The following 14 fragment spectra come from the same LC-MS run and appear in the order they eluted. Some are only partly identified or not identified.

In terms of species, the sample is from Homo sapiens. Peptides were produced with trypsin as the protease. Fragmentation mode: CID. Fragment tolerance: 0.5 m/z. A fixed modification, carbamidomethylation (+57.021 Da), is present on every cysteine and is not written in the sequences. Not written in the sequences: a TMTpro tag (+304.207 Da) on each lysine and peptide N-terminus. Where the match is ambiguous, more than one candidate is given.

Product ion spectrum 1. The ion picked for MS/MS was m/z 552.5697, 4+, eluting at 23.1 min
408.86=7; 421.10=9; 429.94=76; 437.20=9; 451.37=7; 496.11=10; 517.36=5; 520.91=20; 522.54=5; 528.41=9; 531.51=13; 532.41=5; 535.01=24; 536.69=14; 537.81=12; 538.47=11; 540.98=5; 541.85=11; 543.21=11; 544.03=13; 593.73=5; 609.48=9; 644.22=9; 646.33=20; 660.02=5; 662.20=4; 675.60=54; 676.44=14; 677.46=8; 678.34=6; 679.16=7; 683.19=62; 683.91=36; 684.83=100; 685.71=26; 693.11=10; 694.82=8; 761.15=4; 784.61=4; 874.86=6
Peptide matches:
#1 RPESFTTPEGPKPR, probability 60%
Matched peaks:
408.86=7 [?]; 421.10=9 [?]; 429.94=76 [y_9^3 or y_5^2]; 437.20=9 [?]; 451.37=7 [?]; 496.11=10 [?]; 517.36=5 [?]; 520.91=20 [?]; 522.54=5 [?]; 528.41=9 [?]; 531.51=13 [?]; 532.41=5 [?]; 535.01=24 [?]; 536.69=14 [?]; 537.81=12 [?]; 538.47=11 [?]; 540.98=5 [?]; 541.85=11 [?]; 543.21=11 [y_7^2]; 544.03=13 [?]; 593.73=5 [?]; 609.48=9 [?]; 644.22=9 [y_9^2]; 646.33=20 [b_12^3]; 660.02=5 [?]; 662.20=4 [?]; 675.60=54 [b_9^2]; 676.44=14 [?]; 677.46=8 [?]; 678.34=6 [?]; 679.16=7 [?]; 683.19=62 [?]; 683.91=36 [?]; 684.83=100 [?]; 685.71=26 [?]; 693.11=10 [?]; 694.82=8 [?]; 761.15=4 [y_11^2]; 784.61=4 [?]; 874.86=6 [?]

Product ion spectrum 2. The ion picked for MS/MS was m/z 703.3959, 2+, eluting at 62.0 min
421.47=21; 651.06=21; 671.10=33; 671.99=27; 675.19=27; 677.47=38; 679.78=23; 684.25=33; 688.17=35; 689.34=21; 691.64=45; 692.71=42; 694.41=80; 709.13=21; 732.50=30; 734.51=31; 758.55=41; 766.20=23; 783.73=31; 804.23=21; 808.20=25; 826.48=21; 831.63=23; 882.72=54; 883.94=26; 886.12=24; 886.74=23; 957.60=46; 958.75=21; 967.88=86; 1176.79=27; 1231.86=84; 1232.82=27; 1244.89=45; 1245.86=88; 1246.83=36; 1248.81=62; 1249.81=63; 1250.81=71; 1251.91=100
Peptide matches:
#1 GSPWVSVVDR, probability 90%
Formula: C57[13C]7H101N15[15N]2O18
Organism: Homo sapiens
Order taken from the database: G1-S2, P3-W4, S6-D9
Matched peaks:
421.47=21 [a_2]; 651.06=21 [?]; 671.10=33 [?]; 671.99=27 [?]; 675.19=27 [?]; 677.47=38 [?]; 679.78=23 [?]; 684.25=33 [?]; 688.17=35 [?]; 689.34=21 [?]; 691.64=45 [?]; 692.71=42 [?]; 694.41=80 [precursor-H2O^2]; 709.13=21 [?]; 732.50=30 [b_4]; 734.51=31 [?]; 758.55=41 [?]; 766.20=23 [?]; 783.73=31 [?]; 804.23=21 [?]; 808.20=25 [?]; 826.48=21 [?]; 831.63=23 [b_5]; 882.72=54 [?]; 883.94=26 [?]; 886.12=24 [?]; 886.74=23 [?]; 957.60=46 [y_8]; 958.75=21 [y_8 13C]; 967.88=86 [?]; 1176.79=27 [?]; 1231.86=84 [b_9]; 1232.82=27 [b_9 13C]; 1244.89=45 [?]; 1245.86=88 [?]; 1246.83=36 [?]; 1248.81=62 [?]; 1249.81=63 [?]; 1250.81=71 [?]; 1251.91=100 [?]

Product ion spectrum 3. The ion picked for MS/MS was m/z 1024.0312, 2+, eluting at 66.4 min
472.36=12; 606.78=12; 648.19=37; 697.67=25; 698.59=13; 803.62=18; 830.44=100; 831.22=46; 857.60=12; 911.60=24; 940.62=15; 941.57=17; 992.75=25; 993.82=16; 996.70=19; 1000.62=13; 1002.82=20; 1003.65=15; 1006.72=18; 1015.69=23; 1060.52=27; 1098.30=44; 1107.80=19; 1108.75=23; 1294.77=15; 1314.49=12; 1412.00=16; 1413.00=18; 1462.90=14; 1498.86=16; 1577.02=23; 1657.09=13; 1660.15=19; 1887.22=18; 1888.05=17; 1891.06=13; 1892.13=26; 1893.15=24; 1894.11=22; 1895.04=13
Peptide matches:
#1 SGTGFGESYSLANPSIR, probability 60%
Matched peaks:
472.36=12 [y_4]; 606.78=12 [?]; 648.19=37 [?]; 697.67=25 [?]; 698.59=13 [?]; 803.62=18 [?]; 830.44=100 [?]; 831.22=46 [?]; 857.60=12 [y_8]; 911.60=24 [?]; 940.62=15 [b_7]; 941.57=17 [?]; 992.75=25 [?]; 993.82=16 [?]; 996.70=19 [?]; 1000.62=13 [?]; 1002.82=20 [?]; 1003.65=15 [?]; 1006.72=18 [?]; 1015.69=23 [?]; 1060.52=27 [?]; 1098.30=44 [?]; 1107.80=19 [y_10]; 1108.75=23 [?]; 1294.77=15 [?]; 1314.49=12 [?]; 1412.00=16 [?]; 1413.00=18 [?]; 1462.90=14 [?]; 1498.86=16 [?]; 1577.02=23 [?]; 1657.09=13 [?]; 1660.15=19 [?]; 1887.22=18 [?]; 1888.05=17 [?]; 1891.06=13 [?]; 1892.13=26 [?]; 1893.15=24 [?]; 1894.11=22 [?]; 1895.04=13 [?]

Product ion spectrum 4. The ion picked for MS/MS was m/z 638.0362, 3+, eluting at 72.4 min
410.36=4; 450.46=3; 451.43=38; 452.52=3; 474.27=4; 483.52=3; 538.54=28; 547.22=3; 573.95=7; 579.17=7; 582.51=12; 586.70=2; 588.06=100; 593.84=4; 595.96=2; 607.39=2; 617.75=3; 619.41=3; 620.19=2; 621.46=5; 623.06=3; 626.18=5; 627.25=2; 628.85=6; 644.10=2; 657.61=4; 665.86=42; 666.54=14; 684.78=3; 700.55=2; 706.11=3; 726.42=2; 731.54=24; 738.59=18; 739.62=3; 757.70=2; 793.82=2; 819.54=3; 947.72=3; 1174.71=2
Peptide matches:
#1 AGSEGLQQVVGMK, probability 99%
Formula: C70[13C]14H144N18[15N]4O25S
Organism: Homo sapiens
Order taken from the database: A1-L6, V10-G11
Matched peaks:
410.36=4 [?]; 450.46=3 [?]; 451.43=38 [y_1]; 452.52=3 [y_1 13C]; 474.27=4 [?]; 483.52=3 [y_6^2]; 538.54=28 [b_8^2]; 547.22=3 [?]; 573.95=7 [?]; 579.17=7 [?]; 582.51=12 [y_2]; 586.70=2 [?]; 588.06=100 [b_9^2]; 593.84=4 [?]; 595.96=2 [?]; 607.39=2 [?]; 617.75=3 [?]; 619.41=3 [?]; 620.19=2 [?]; 621.46=5 [?]; 623.06=3 [?]; 626.18=5 [?]; 627.25=2 [?]; 628.85=6 [?]; 644.10=2 [?]; 657.61=4 [?]; 665.86=42 [b_11^2]; 666.54=14 [?]; 684.78=3 [?]; 700.55=2 [?]; 706.11=3 [?]; 726.42=2 [?]; 731.54=24 [b_12^2 or y_11-H2O^2]; 738.59=18 [y_4]; 739.62=3 [y_4 13C]; 757.70=2 [?]; 793.82=2 [?]; 819.54=3 [b_6]; 947.72=3 [b_7]; 1174.71=2 [b_9]

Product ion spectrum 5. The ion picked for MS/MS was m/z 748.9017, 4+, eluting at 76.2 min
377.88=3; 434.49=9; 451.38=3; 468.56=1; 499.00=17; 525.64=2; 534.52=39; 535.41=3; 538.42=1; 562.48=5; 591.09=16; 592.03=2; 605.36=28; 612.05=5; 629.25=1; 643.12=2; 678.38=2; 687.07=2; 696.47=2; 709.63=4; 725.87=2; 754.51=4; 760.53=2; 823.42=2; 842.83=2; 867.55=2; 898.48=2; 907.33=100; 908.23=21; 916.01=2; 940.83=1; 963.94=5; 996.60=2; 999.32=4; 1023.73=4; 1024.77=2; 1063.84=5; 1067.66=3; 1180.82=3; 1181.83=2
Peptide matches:
#1 YSQAIEALPPDKYGQNESFAR, probability 90%
Formula: C122[13C]14H208N30[15N]4O41
Organism: Homo sapiens
Order taken from the database: S2-A4, P9-R21
Matched peaks:
377.88=3 [?]; 434.49=9 [b_5^2]; 451.38=3 [?]; 468.56=1 [?]; 499.00=17 [b_6^2]; 525.64=2 [?]; 534.52=39 [b_7^2 or y_11-H2O^3]; 535.41=3 [?]; 538.42=1 [?]; 562.48=5 [?]; 591.09=16 [b_8^2]; 592.03=2 [?]; 605.36=28 [y_13^3]; 612.05=5 [?]; 629.25=1 [?]; 643.12=2 [?]; 678.38=2 [?]; 687.07=2 [?]; 696.47=2 [?]; 709.63=4 [y_16^3]; 725.87=2 [?]; 754.51=4 [b_4]; 760.53=2 [?]; 823.42=2 [?]; 842.83=2 [y_20^3]; 867.55=2 [?]; 898.48=2 [?]; 907.33=100 [y_13^2]; 908.23=21 [?]; 916.01=2 [?]; 940.83=1 [?]; 963.94=5 [y_14^2]; 996.60=2 [?]; 999.32=4 [y_15^2]; 1023.73=4 [?]; 1024.77=2 [?]; 1063.84=5 [y_16^2]; 1067.66=3 [b_7]; 1180.82=3 [b_8]; 1181.83=2 [b_8 13C]

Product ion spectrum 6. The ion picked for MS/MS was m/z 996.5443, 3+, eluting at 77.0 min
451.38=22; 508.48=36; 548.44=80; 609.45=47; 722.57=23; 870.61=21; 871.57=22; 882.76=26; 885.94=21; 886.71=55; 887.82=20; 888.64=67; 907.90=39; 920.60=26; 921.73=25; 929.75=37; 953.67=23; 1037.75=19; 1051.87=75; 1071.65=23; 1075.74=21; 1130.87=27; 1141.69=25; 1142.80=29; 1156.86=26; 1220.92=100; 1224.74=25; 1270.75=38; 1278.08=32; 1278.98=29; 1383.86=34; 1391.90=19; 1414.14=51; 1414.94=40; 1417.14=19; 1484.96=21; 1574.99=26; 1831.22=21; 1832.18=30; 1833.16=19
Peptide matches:
#1 ENPYGEDDNKSPFPLQPK, probability 99%
Formula: C116[13C]21H210N26[15N]6O41
Organism: Homo sapiens
Order taken from the database: N2-D8, N9-K10, P12-F13, P14-L15, Q16-P17
Matched peaks:
451.38=22 [y_1]; 508.48=36 [?]; 548.44=80 [y_2 or b_2]; 609.45=47 [y_8^2]; 722.57=23 [?]; 870.61=21 [?]; 871.57=22 [?]; 882.76=26 [y_10^2]; 885.94=21 [b_10^2]; 886.71=55 [y_5]; 887.82=20 [y_5 13C]; 888.64=67 [?]; 907.90=39 [?]; 920.60=26 [b_11-H2O^2]; 921.73=25 [?]; 929.75=37 [b_11^2]; 953.67=23 [?]; 1037.75=19 [?]; 1051.87=75 [b_13^2]; 1071.65=23 [?]; 1075.74=21 [?]; 1130.87=27 [y_7]; 1141.69=25 [?]; 1142.80=29 [?]; 1156.86=26 [b_15^2]; 1220.92=100 [y_16^2 or b_16^2]; 1224.74=25 [b_8]; 1270.75=38 [?]; 1278.08=32 [y_17^2]; 1278.98=29 [?]; 1383.86=34 [?]; 1391.90=19 [?]; 1414.14=51 [?]; 1414.94=40 [?]; 1417.14=19 [?]; 1484.96=21 [?]; 1574.99=26 [?]; 1831.22=21 [?]; 1832.18=30 [?]; 1833.16=19 [?]

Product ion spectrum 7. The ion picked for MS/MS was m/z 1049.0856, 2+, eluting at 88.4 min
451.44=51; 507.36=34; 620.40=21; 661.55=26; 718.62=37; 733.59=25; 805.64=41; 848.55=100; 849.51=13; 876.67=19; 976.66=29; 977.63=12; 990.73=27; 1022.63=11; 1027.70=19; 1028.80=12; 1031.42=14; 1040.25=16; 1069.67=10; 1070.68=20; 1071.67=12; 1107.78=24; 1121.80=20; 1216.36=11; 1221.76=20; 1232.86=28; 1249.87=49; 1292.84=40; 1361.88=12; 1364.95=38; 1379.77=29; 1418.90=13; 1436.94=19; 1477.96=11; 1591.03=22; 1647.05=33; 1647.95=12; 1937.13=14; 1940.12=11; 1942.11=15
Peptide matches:
#1 SDLIDQMNASGPIK, probability 99%
Formula: C78[13C]14H155N19[15N]4O29S
Organism: Homo sapiens
Order taken from the database: S1-D2, P12-I13
Matched peaks:
451.44=51 [y_1]; 507.36=34 [b_2]; 620.40=21 [b_3]; 661.55=26 [y_3]; 718.62=37 [y_4]; 733.59=25 [b_4]; 805.64=41 [y_5]; 848.55=100 [b_5]; 849.51=13 [b_5 13C]; 876.67=19 [y_6]; 976.66=29 [b_6]; 977.63=12 [b_6 13C]; 990.73=27 [y_7]; 1022.63=11 [?]; 1027.70=19 [?]; 1028.80=12 [?]; 1031.42=14 [?]; 1040.25=16 [precursor-H2O^2]; 1069.67=10 [?]; 1070.68=20 [?]; 1071.67=12 [?]; 1107.78=24 [b_7]; 1121.80=20 [y_8]; 1216.36=11 [?]; 1221.76=20 [b_8]; 1232.86=28 [y_9-NH3]; 1249.87=49 [y_9]; 1292.84=40 [b_9]; 1361.88=12 [b_10-H2O]; 1364.95=38 [y_10]; 1379.77=29 [b_10]; 1418.90=13 [b_11-H2O]; 1436.94=19 [b_11]; 1477.96=11 [y_11]; 1591.03=22 [y_12]; 1647.05=33 [b_13]; 1647.95=12 [b_13 13C]; 1937.13=14 [?]; 1940.12=11 [?]; 1942.11=15 [?]

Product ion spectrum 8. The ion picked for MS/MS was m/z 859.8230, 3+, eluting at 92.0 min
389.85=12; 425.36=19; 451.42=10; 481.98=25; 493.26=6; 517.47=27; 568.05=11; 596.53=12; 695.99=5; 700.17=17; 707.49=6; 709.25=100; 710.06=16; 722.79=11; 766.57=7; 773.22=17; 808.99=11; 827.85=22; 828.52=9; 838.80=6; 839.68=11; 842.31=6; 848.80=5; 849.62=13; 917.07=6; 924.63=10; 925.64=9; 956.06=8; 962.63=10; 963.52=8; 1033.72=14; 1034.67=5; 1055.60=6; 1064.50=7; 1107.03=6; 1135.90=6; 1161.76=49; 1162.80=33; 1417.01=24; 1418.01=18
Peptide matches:
#1 SVSEAALAQPQGPLGTDSLK, probability 99%
Formula: C100[13C]14H191N25[15N]4O37
Organism: Homo sapiens
Order taken from the database: S1-E4, A6-L7, P10-Q11, P13-L14, G15-T16, D17-L19
Matched peaks:
389.85=12 [b_5^2]; 425.36=19 [b_6^2 or y_5-H2O^2]; 451.42=10 [y_1]; 481.98=25 [b_7^2]; 493.26=6 [?]; 517.47=27 [b_8^2]; 568.05=11 [y_8^2]; 596.53=12 [y_9^2]; 695.99=5 [?]; 700.17=17 [y_11-H2O^2]; 707.49=6 [b_4]; 709.25=100 [y_11^2]; 710.06=16 [?]; 722.79=11 [b_12^2]; 766.57=7 [y_4]; 773.22=17 [y_12^2]; 808.99=11 [?]; 827.85=22 [b_14^2]; 828.52=9 [?]; 838.80=6 [?]; 839.68=11 [?]; 842.31=6 [?]; 848.80=5 [?]; 849.62=13 [b_6 or y_5-H2O]; 917.07=6 [?]; 924.63=10 [y_6]; 925.64=9 [?]; 956.06=8 [?]; 962.63=10 [b_7]; 963.52=8 [?]; 1033.72=14 [b_8]; 1034.67=5 [b_8 13C]; 1055.60=6 [?]; 1064.50=7 [b_19^2]; 1107.03=6 [?]; 1135.90=6 [?]; 1161.76=49 [b_9]; 1162.80=33 [b_9 13C]; 1417.01=24 [y_11]; 1418.01=18 [y_11 13C]

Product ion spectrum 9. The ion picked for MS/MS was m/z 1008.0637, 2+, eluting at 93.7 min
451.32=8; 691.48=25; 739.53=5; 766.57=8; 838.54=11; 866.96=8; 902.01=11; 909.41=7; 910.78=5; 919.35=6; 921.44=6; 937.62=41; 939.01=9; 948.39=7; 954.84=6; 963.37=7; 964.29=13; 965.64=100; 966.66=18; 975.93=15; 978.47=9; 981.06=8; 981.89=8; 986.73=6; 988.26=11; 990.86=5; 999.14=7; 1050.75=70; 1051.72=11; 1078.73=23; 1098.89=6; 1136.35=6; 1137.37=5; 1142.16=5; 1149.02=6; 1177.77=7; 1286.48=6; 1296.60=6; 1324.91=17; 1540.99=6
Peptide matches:
#1 AVTDFVIPECQK, probability 99%
Formula: C78[13C]14H149N17[15N]4O26S
Organism: Homo sapiens
Order taken from the database: A1-V2, T3-D4, P8-E9, C10-Q11
Matched peaks:
451.32=8 [y_1]; 691.48=25 [b_4]; 739.53=5 [y_3]; 766.57=8 [?]; 838.54=11 [b_5]; 866.96=8 [?]; 902.01=11 [?]; 909.41=7 [?]; 910.78=5 [?]; 919.35=6 [?]; 921.44=6 [?]; 937.62=41 [b_6]; 939.01=9 [?]; 948.39=7 [?]; 954.84=6 [?]; 963.37=7 [?]; 964.29=13 [?]; 965.64=100 [y_5]; 966.66=18 [y_5 13C]; 975.93=15 [?]; 978.47=9 [?]; 981.06=8 [?]; 981.89=8 [?]; 986.73=6 [?]; 988.26=11 [?]; 990.86=5 [?]; 999.14=7 [precursor-H2O^2]; 1050.75=70 [b_7]; 1051.72=11 [b_7 13C]; 1078.73=23 [y_6]; 1098.89=6 [?]; 1136.35=6 [?]; 1137.37=5 [?]; 1142.16=5 [?]; 1149.02=6 [?]; 1177.77=7 [y_7]; 1286.48=6 [?]; 1296.60=6 [?]; 1324.91=17 [y_8]; 1540.99=6 [y_10]

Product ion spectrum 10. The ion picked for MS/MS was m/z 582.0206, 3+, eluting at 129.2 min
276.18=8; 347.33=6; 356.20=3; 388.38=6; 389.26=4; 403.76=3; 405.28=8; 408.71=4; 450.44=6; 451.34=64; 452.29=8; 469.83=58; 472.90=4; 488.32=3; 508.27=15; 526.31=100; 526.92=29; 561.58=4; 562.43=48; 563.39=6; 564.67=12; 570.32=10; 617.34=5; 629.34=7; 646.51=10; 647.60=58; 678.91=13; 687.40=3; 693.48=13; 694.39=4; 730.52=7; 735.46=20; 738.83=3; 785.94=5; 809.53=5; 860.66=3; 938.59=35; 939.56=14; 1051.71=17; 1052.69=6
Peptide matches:
#1 EVLYELIEK, probability 99%
Formula: C69[13C]14H136N12[15N]4O23
Organism: Homo sapiens
Order taken from the database: E1-L3, I7-E8
Matched peaks:
276.18=8 [?]; 347.33=6 [y_3^2]; 356.20=3 [?]; 388.38=6 [?]; 389.26=4 [?]; 403.76=3 [y_4^2]; 405.28=8 [b_4^2]; 408.71=4 [?]; 450.44=6 [?]; 451.34=64 [y_1]; 452.29=8 [y_1 13C]; 469.83=58 [b_5^2]; 472.90=4 [?]; 488.32=3 [?]; 508.27=15 [?]; 526.31=100 [b_6^2]; 526.92=29 [?]; 561.58=4 [?]; 562.43=48 [y_2-H2O]; 563.39=6 [?]; 564.67=12 [?]; 570.32=10 [?]; 617.34=5 [?]; 629.34=7 [?]; 646.51=10 [b_3]; 647.60=58 [b_8^2]; 678.91=13 [?]; 687.40=3 [?]; 693.48=13 [y_3]; 694.39=4 [y_3 13C]; 730.52=7 [?]; 735.46=20 [?]; 738.83=3 [?]; 785.94=5 [?]; 809.53=5 [b_4]; 860.66=3 [?]; 938.59=35 [b_5]; 939.56=14 [b_5 13C]; 1051.71=17 [b_6]; 1052.69=6 [b_6 13C]

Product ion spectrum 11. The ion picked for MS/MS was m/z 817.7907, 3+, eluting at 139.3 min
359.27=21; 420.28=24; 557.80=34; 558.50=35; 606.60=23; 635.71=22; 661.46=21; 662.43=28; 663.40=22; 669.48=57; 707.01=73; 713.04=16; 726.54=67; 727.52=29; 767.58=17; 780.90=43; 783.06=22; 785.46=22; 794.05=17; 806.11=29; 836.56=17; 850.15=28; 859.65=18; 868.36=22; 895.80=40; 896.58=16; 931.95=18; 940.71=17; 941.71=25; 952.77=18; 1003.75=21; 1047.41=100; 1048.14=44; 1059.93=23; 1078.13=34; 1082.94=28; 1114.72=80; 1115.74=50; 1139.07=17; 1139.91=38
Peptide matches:
#1 AILLLQTAEDQDTYNVAIR, probability 60%
#2 QRPSSTGPPLPPASPSATSRR, probability 10%
Another sequence also explains some of the peaks.
Matched peaks for the leading candidate:
359.27=21 [y_3]; 420.28=24 [?]; 557.80=34 [?]; 558.50=35 [?]; 606.60=23 [?]; 635.71=22 [?]; 661.46=21 [?]; 662.43=28 [y_11^2]; 663.40=22 [?]; 669.48=57 [?]; 707.01=73 [?]; 713.04=16 [?]; 726.54=67 [?]; 727.52=29 [?]; 767.58=17 [?]; 780.90=43 [?]; 783.06=22 [?]; 785.46=22 [?]; 794.05=17 [?]; 806.11=29 [?]; 836.56=17 [y_7]; 850.15=28 [b_13-H2O^2]; 859.65=18 [?]; 868.36=22 [?]; 895.80=40 [?]; 896.58=16 [?]; 931.95=18 [?]; 940.71=17 [b_14^2]; 941.71=25 [?]; 952.77=18 [?]; 1003.75=21 [?]; 1047.41=100 [b_16^2]; 1048.14=44 [?]; 1059.93=23 [?]; 1078.13=34 [?]; 1082.94=28 [b_17^2]; 1114.72=80 [?]; 1115.74=50 [?]; 1139.07=17 [b_18^2]; 1139.91=38 [?]

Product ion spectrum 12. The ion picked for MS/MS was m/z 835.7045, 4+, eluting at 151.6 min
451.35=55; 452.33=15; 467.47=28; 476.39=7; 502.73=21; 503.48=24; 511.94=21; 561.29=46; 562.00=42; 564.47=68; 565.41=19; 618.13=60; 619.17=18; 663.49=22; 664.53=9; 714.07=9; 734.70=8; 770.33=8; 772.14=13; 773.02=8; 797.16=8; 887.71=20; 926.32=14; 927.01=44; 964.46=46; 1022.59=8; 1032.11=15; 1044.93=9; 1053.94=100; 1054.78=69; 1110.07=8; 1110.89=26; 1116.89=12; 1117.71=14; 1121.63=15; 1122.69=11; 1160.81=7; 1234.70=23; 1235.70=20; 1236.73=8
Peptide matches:
#1 GEQMNSAVLPEMENQVAVSSLSAVIK, probability 90%
Formula: C131[13C]14H245N33[15N]4O47S2
Organism: Homo sapiens
Order taken from the database: G1-S6, A7-V8, P10-V18, S19-S22
Matched peaks:
451.35=55 [y_1]; 452.33=15 [y_1 13C]; 467.47=28 [?]; 476.39=7 [b_6^2]; 502.73=21 [?]; 503.48=24 [?]; 511.94=21 [?]; 561.29=46 [b_8^2]; 562.00=42 [?]; 564.47=68 [y_2]; 565.41=19 [y_2 13C]; 618.13=60 [?]; 619.17=18 [?]; 663.49=22 [y_3]; 664.53=9 [y_3 13C]; 714.07=9 [?]; 734.70=8 [y_4]; 770.33=8 [?]; 772.14=13 [?]; 773.02=8 [?]; 797.16=8 [?]; 887.71=20 [?]; 926.32=14 [?]; 927.01=44 [?]; 964.46=46 [?]; 1022.59=8 [?]; 1032.11=15 [?]; 1044.93=9 [?]; 1053.94=100 [y_17^2]; 1054.78=69 [?]; 1110.07=8 [y_18^2]; 1110.89=26 [?]; 1116.89=12 [b_18^2]; 1117.71=14 [?]; 1121.63=15 [b_8]; 1122.69=11 [b_8 13C]; 1160.81=7 [?]; 1234.70=23 [b_9]; 1235.70=20 [b_9 13C]; 1236.73=8 [?]

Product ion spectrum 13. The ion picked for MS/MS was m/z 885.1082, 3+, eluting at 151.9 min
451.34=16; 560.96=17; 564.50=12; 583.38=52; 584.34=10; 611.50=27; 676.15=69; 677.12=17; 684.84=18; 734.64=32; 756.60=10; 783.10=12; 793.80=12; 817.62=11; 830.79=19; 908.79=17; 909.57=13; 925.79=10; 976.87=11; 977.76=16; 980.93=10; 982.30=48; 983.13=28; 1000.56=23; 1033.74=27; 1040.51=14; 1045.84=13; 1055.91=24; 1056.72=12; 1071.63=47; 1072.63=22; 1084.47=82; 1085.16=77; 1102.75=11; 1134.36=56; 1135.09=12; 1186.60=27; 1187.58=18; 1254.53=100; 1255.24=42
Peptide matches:
#1 FMPPPTYTEVDPCILNNNVQ, probability 60%
Matched peaks:
451.34=16 [?]; 560.96=17 [?]; 564.50=12 [?]; 583.38=52 [b_2]; 584.34=10 [b_2 13C]; 611.50=27 [?]; 676.15=69 [?]; 677.12=17 [?]; 684.84=18 [?]; 734.64=32 [b_10^2]; 756.60=10 [?]; 783.10=12 [b_11-H2O^2]; 793.80=12 [?]; 817.62=11 [?]; 830.79=19 [?]; 908.79=17 [?]; 909.57=13 [?]; 925.79=10 [?]; 976.87=11 [?]; 977.76=16 [?]; 980.93=10 [?]; 982.30=48 [?]; 983.13=28 [?]; 1000.56=23 [?]; 1033.74=27 [b_15^2]; 1040.51=14 [?]; 1045.84=13 [?]; 1055.91=24 [?]; 1056.72=12 [?]; 1071.63=47 [y_9]; 1072.63=22 [y_9 13C]; 1084.47=82 [?]; 1085.16=77 [?]; 1102.75=11 [?]; 1134.36=56 [?]; 1135.09=12 [?]; 1186.60=27 [y_10]; 1187.58=18 [y_10 13C]; 1254.53=100 [b_19^2]; 1255.24=42 [?]

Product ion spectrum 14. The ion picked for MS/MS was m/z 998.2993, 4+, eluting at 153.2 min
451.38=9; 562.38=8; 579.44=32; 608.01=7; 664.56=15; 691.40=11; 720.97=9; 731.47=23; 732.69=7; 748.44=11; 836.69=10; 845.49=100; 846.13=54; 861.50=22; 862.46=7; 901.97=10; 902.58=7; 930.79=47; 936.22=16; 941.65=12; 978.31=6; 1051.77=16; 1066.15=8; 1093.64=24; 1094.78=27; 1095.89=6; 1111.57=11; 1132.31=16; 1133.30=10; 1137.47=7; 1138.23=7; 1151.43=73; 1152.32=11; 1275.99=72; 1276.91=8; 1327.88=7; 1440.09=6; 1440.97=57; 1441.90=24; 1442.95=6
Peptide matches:
#1 LQGQPISADLLPSTYIEGLPQGPTTAEETVQK, probability 90%
Formula: C165[13C]14H291N39[15N]4O58
Organism: Homo sapiens
Order taken from the database: L1-Q4, P5-I6, S7-D9, P12-Y15, I16-E17, P20-V30
Matched peaks:
451.38=9 [y_1]; 562.38=8 [y_2-NH3]; 579.44=32 [y_2]; 608.01=7 [b_9^2]; 664.56=15 [b_10^2]; 691.40=11 [?]; 720.97=9 [b_11^2]; 731.47=23 [b_4]; 732.69=7 [?]; 748.44=11 [?]; 836.69=10 [?]; 845.49=100 [y_13^2]; 846.13=54 [?]; 861.50=22 [?]; 862.46=7 [?]; 901.97=10 [y_14^2]; 902.58=7 [?]; 930.79=47 [y_15^2]; 936.22=16 [?]; 941.65=12 [b_6]; 978.31=6 [?]; 1051.77=16 [y_17^2]; 1066.15=8 [b_17^2]; 1093.64=24 [?]; 1094.78=27 [b_18^2]; 1095.89=6 [?]; 1111.57=11 [?]; 1132.31=16 [?]; 1133.30=10 [?]; 1137.47=7 [?]; 1138.23=7 [?]; 1151.43=73 [b_19^2]; 1152.32=11 [?]; 1275.99=72 [y_21^2]; 1276.91=8 [?]; 1327.88=7 [b_10]; 1440.09=6 [?]; 1440.97=57 [b_11]; 1441.90=24 [?]; 1442.95=6 [?]